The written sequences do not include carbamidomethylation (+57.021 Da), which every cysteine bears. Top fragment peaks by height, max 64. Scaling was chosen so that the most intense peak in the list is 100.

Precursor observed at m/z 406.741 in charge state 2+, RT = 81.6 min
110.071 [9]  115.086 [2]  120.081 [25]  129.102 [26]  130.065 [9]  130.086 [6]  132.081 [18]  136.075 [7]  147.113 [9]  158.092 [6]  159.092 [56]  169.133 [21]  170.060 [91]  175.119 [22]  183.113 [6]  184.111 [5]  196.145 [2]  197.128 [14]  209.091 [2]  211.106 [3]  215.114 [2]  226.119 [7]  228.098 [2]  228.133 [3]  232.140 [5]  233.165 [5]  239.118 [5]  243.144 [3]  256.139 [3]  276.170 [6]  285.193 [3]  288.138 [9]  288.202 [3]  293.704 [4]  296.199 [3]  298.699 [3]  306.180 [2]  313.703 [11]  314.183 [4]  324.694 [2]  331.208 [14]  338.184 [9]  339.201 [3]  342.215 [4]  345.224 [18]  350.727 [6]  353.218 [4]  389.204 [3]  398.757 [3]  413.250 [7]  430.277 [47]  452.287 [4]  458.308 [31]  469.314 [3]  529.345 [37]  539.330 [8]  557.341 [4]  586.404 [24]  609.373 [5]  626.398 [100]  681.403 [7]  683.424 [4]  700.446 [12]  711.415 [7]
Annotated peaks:
175.119 → y1
331.208 → y3
430.277 → y4
529.345 → y5
626.398 → y6
313.703 → y6 2+
158.092 → y1-NH3
314.183 → y3-NH3
413.250 → y4-NH3
609.373 → y6-NH3
296.199 → int. PVV
353.218 → int. PVVG
452.287 → int. PVVGV
159.092 → immonium W
Sequence: WPVVGVR (99%)
PTMs: none
Share of listed intensity explained: 41%
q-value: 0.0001
From protein: Glycerol-3-phosphate dehydrogenase, mitochondrial (Gpd2, Q64521)
Residues: 519-525
Taxon: Mus musculus
Measured neutral mass: 811.467 Da
Residues whose order the peaks leave open: G5-V6

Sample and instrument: Organism(s): Mus musculus. Digestion: trypsin. Instrument = Orbitrap Exploris 480; fragmentation = HCD.